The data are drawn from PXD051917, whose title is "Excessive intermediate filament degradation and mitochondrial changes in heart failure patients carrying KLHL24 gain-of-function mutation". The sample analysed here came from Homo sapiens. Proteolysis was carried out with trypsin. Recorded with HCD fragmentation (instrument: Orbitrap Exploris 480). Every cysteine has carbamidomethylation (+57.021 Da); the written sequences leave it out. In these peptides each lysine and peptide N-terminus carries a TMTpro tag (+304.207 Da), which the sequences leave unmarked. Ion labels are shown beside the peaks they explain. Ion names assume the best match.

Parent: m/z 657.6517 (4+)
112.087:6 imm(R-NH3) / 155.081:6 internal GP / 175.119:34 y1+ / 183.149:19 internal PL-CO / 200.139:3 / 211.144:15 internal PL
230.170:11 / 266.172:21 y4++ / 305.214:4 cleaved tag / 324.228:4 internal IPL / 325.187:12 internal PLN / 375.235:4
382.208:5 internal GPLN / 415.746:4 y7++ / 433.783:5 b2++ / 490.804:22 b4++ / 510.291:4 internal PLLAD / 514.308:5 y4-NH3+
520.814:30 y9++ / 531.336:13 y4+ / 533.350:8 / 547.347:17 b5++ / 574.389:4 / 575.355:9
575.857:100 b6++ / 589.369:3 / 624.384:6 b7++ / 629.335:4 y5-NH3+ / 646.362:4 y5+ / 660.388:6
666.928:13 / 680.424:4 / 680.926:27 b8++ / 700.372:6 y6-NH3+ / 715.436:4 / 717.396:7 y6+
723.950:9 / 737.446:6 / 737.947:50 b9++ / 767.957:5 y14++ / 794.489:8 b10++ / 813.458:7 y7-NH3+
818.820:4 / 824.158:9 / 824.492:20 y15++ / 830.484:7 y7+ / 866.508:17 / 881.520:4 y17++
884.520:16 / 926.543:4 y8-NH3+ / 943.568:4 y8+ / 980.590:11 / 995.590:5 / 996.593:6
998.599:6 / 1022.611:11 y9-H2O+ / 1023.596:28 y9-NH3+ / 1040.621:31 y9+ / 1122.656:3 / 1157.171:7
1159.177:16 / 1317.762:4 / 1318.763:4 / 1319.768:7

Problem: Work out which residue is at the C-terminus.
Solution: Arginine (R)

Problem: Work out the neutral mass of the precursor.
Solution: 2626.578 Da, obtained as 4 × (m/z − 1.00728).

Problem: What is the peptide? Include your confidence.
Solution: KEGGLGPLNIPLLADVTRR
Confidence in the match: 0.99